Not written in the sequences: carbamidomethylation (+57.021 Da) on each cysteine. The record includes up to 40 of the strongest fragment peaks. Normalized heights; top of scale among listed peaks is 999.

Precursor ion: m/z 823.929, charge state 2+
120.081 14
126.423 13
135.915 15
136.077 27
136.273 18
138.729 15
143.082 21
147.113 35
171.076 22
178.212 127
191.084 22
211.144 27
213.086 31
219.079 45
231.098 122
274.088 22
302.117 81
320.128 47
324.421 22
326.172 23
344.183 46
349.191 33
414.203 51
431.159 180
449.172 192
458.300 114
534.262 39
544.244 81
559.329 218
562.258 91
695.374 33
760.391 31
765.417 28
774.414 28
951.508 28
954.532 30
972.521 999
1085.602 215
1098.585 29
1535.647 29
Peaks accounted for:
  147.113 y1
  349.191 y3
  559.329 y5
  774.414 y7
  972.521 y9
  1085.602 y10
  219.079 b2
  320.128 b3
  449.172 b4
  562.258 b5
  302.117 b3-H2O
  431.159 b4-H2O
  544.244 b5-H2O
  191.084 a2
  534.262 a5
  211.144 int IP
  213.086 int TE-H2O
  231.098 int TE
  326.172 int TEI-H2O
  344.183 int TEI
Sequence: SMTEIIPTSQPIAMK
Estimated confidence: 0.99
Modified residues: none | Theoretical neutral mass: 1645.8419 Da | Intensity explained: 79% | Backbone bonds with an ion: 9 of 14 | Source protein: Zinc finger protein 11-like isoform X1 (LOC113505528, A0A7E5WTC7) | Location: 160-174

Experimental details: The study covers Spodoptera frugiperda and Trichoplusia ni. Experimental condition: strain: High Five; material: cells; extract: tryptic peptides, high pH reversed-phase prefractionated; method: MaxQuant Andromeda peak list, HCD FTMS. Digestion enzyme: trypsin. Charge deconvolution was applied to those fragments whose charge was readable.